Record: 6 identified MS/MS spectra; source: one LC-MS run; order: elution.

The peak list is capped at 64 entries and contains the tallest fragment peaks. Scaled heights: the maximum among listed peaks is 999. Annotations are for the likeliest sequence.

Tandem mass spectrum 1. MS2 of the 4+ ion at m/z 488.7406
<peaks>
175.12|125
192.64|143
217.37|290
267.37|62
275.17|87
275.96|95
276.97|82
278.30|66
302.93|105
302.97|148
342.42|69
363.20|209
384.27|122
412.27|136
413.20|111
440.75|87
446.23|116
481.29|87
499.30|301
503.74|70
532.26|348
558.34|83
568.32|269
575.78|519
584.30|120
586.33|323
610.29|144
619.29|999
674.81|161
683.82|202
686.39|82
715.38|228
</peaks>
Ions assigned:
175.12: y(1)
363.20: y(3)
446.23: y(7)++
532.26: y(9)++
575.78: y(10)++
619.29: y(11)++
413.20: y(11)+++
683.82: y(12)++
412.27: b(4)
499.30: b(5)
586.33: b(6)
715.38: b(7)
610.29: y(11)-H2O++
674.81: y(12)-H2O++
481.29: b(5)-H2O
568.32: b(6)-H2O
384.27: a(4)
558.34: a(6)
Matches:
1. VRGVSSESSGDREKDSTR | 99%
Monoisotopic mass: 1950.9355 Da
Species: Homo sapiens

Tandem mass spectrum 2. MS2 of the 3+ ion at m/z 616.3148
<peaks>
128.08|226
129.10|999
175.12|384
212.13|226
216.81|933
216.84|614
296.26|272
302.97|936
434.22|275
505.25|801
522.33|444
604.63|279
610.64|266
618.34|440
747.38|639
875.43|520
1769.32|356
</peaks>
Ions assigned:
175.12: y(1)
434.22: y(3)
505.25: y(4)
618.34: y(5)
747.38: y(6)
875.43: y(7)
610.64: p-NH3+++
Matches:
1. QKAKEMQQQELAQMR | 90%
Monoisotopic mass: 1845.9189 Da
Species: Homo sapiens

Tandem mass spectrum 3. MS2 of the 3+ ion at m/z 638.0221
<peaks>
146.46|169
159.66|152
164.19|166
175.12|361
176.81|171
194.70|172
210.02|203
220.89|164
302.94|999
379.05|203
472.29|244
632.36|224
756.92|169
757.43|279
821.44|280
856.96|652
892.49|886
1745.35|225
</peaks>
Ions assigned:
175.12: y(1)
756.92: y(13)++
821.44: y(14)++
856.96: y(15)++
892.49: y(16)++
757.43: y(13)++ M+1
Matches:
1. KAAEAFLRQQQAAPNLR | 90%
Monoisotopic mass: 1911.0439 Da
Species: Homo sapiens

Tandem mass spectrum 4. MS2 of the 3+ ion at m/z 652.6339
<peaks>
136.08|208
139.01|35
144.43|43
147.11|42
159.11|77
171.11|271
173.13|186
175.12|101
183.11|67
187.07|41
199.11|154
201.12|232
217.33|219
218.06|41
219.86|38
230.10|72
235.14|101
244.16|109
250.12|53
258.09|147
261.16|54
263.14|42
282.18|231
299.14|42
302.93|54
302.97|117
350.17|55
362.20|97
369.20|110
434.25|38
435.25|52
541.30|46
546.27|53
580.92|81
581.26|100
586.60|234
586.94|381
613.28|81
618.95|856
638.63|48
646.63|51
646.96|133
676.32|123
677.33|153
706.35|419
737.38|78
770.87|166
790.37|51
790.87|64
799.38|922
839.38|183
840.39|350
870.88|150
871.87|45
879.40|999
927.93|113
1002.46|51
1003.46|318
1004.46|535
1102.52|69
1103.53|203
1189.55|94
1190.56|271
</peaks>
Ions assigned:
175.12: y(1)
737.38: y(5)
369.20: y(5)++
706.35: y(11)++
770.87: y(12)++
799.38: y(13)++
879.40: y(14)++
586.60: y(14)+++
927.93: y(15)++
618.95: y(15)+++
199.11: b(2)
790.37: y(13)-H2O++
790.87: y(13)-NH3++
870.88: y(14)-NH3++
171.11: a(2)
646.63: p-H2O+++
646.96: p-NH3+++
586.94: y(14)+++ M+1
Matches:
1. TPC(cam)GEGSKTWDRFQMR | 90%
Monoisotopic mass: 1954.8778 Da
Species: Homo sapiens
Probably co-isolated: ISVYYNEATGGK (2+, m/z 651.32): y(1) 147.11, b(2) 201.12, y(3) 261.16, y(4) 362.20, y(7) 676.32, y(8) 839.38, y(9) 1002.46

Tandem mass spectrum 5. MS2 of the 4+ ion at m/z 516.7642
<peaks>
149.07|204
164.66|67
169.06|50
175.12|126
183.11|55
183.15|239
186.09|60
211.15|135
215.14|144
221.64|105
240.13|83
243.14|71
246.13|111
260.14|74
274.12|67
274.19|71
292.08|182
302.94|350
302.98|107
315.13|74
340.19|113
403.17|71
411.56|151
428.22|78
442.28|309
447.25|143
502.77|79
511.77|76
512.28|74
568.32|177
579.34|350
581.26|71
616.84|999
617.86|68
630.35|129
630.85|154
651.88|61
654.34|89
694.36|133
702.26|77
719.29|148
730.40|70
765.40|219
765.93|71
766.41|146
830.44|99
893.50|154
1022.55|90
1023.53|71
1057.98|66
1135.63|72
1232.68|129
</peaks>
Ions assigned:
175.12: y(1)
274.19: y(2)
442.28: y(4)
221.64: y(4)++
579.34: y(5)
694.36: y(6)
765.40: y(7)
893.50: y(8)
447.25: y(8)++
1022.55: y(9)
511.77: y(9)++
1135.63: y(10)
568.32: y(10)++
1232.68: y(11)
616.84: y(11)++
411.56: y(11)+++
730.40: y(13)++
765.93: y(14)++
830.44: y(15)++
292.08: b(2)
719.29: b(6)
502.77: y(9)-H2O++
702.26: b(6)-NH3
183.15: int. IP-CO
186.09: int. AN
211.15: int. IP
215.14: int. LE-CO
243.14: int. LE
246.13: int. C(cam)L-CO
274.12: int. C(cam)L
315.13: int. EAN
340.19: int. PLE
403.17: int. C(cam)LE
428.22: int. LEAN
654.34: int. PLEKAD
Matches:
1. MC(cam)LEANIPLEKADHPAVR | 99%
Monoisotopic mass: 2063.0292 Da
Species: Homo sapiens

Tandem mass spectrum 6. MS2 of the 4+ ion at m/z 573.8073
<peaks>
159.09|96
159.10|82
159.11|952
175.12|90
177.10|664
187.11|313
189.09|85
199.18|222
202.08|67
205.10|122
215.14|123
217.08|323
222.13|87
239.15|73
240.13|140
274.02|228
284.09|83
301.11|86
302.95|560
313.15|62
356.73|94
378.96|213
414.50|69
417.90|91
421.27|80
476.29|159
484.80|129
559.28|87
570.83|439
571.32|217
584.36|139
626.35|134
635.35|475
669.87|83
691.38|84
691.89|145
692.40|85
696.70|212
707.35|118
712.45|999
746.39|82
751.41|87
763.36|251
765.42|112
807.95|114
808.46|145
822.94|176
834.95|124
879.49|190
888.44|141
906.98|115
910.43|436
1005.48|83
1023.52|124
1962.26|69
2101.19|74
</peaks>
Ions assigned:
712.45: y(6)
356.73: y(6)++
484.80: y(8)++
570.83: y(10)++
635.35: y(11)++
691.89: y(12)++
765.42: y(13)++
822.94: y(14)++
879.49: y(15)++
696.70: y(18)+++
205.10: b(2)
763.36: b(7)
910.43: b(8)
1023.52: b(9)
476.29: y(8)-NH3++
626.35: y(11)-H2O++
177.10: a(2)
301.11: int. GDQ
Matches:
1. GFSDKLDFLEGDQKPLAQRK | 90%
Monoisotopic mass: 2291.1910 Da
Species: Homo sapiens

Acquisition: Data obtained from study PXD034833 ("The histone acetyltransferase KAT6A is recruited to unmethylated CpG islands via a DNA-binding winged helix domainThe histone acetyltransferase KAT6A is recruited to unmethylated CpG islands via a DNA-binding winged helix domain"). The material is from Homo sapiens. Recorded for this sample: strain: HEK293; material: cells; extract: FLAG immunoprecipitation. The peptides result from digestion with trypsin. Fragmentation by HCD; spectra measured on Q Exactive HF.